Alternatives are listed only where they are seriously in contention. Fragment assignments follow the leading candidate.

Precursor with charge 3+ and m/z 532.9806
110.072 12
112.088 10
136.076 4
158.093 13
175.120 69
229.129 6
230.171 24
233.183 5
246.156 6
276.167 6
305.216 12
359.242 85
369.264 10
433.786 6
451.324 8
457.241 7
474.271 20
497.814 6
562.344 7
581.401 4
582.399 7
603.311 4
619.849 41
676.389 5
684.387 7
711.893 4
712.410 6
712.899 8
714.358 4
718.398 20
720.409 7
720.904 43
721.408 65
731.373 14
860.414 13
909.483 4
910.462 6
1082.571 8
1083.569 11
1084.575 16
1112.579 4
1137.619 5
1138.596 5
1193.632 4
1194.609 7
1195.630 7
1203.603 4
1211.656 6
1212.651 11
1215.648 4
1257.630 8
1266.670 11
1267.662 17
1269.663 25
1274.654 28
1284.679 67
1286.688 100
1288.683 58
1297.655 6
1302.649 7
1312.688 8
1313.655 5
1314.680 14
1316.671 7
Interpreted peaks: 112.09 (imm R-NH3), 158.09 (y1-NH3), 175.12 (y1), 229.13 (y2-NH3), 246.16 (y2), 305.22 (cleaved tag), 359.24 (y3), 369.26 (b1 2+), 433.79 (b2 2+), 457.24 (y4-NH3), 474.27 (y4), 497.81 (b3 2+), 562.34 (b4 2+), 603.31 (y5), 619.85 (b5 2+), 676.39 (b6 2+), 731.37 (y6), 860.41 (y7)
Matches: {"[TMTpro]-K[TMTpro]EQEDLAR": 0.99}
Mods: a TMTpro tag on the N-terminus and a TMTpro tag on K1
Monoisotopic mass: 1595.9128 Da
Share of listed intensity explained: 32%
Cleavages seen: 7 of 7
Observed mass: 1595.920 Da
Residues whose order the peaks leave open: none

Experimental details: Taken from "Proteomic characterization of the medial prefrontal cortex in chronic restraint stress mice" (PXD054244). The biological material was derived from Mus musculus. Recorded for this sample: material: medial prefrontal cortex. Digestion of the proteins employed trypsin. The instrument used was Orbitrap Fusion Lumos.